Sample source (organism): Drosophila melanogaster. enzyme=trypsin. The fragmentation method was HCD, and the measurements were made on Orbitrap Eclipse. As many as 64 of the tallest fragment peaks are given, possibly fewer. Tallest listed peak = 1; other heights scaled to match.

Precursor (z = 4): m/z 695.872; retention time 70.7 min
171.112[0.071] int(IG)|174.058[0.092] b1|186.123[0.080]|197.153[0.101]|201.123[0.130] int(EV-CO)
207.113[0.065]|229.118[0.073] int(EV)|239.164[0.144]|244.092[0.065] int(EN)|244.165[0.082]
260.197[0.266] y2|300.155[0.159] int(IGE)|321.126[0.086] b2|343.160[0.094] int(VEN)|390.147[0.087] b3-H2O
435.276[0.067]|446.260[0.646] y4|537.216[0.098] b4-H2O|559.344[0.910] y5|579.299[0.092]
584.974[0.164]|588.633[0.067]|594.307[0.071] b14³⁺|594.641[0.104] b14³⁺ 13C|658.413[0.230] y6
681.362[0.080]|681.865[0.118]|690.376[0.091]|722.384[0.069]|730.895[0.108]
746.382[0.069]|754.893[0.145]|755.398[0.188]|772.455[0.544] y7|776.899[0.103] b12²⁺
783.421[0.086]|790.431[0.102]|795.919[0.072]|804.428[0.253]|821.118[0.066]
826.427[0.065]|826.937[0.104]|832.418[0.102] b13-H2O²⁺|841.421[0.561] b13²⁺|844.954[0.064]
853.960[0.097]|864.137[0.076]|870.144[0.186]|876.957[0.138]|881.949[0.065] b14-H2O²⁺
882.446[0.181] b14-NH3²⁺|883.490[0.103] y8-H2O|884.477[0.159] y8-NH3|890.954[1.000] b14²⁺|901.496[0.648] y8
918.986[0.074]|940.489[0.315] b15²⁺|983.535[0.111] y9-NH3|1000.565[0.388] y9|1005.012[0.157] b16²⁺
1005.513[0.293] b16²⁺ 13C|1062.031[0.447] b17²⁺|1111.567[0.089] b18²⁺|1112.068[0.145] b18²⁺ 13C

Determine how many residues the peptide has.
Its length is 23 residues.

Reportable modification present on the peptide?
Yes, report acetylation on the N-terminus.

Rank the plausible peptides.
(+42.01)-MFSFLKREKNTQEVVENVIGELK
ID confidence: confident

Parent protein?
RE59368p (Past1, Q8IGN0), residues 1 to 23.

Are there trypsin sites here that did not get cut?
Number missed: 3, directly after K6, R7 and K9.

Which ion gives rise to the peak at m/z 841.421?
The peak at m/z 841.421 is the ion b13²⁺, which here means the first 13 residues (MFSFLKREKNTQE), charge 2+.